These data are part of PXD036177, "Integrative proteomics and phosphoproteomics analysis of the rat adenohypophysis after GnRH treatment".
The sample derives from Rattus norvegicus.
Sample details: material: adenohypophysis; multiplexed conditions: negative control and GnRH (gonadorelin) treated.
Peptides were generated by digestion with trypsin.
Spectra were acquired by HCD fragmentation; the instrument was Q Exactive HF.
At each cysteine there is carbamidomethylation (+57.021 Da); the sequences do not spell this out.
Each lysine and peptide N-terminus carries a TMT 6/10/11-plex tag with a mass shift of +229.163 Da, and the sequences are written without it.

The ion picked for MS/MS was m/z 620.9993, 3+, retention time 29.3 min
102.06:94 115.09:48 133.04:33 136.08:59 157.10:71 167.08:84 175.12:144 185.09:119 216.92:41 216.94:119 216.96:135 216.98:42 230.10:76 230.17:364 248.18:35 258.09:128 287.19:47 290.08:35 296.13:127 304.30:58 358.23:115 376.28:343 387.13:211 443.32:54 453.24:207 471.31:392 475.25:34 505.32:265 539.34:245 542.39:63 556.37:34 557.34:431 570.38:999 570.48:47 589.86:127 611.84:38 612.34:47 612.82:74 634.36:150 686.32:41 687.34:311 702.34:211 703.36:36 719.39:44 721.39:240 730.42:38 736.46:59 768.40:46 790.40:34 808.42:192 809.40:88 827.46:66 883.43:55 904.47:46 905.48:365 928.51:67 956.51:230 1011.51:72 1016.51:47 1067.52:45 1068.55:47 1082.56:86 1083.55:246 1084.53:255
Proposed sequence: QIVPCEPSSEEK
Certainty: very strong
Competing matches: nothing close
Chemical formula: C74[13C]8H135N17[15N]2O27S; Matched intensity: 61%; Backbone bonds with an ion: 10 of 11; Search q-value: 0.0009
Peak identities: y1 (376.28); y2 (505.32); y3 (634.36); y4 (721.39); y5 (808.42); y6 (905.48); y6++ (453.24); b1 (358.23); b2 (471.31); b3 (570.38); b5 (827.46); b6 (956.51); y7-H2O (1016.51); y10-NH3++ (687.34); a2 (443.32); a3 (542.39); a6 (928.51); internal PS-CO (157.10); internal PS-H2O (167.08); internal PS (185.09); internal PC-CO (230.10); internal PC (258.09); internal CE (290.08); internal PCE (387.13); Imm-E (102.06); Imm-C(cam) (133.04); cleaved tag (230.17)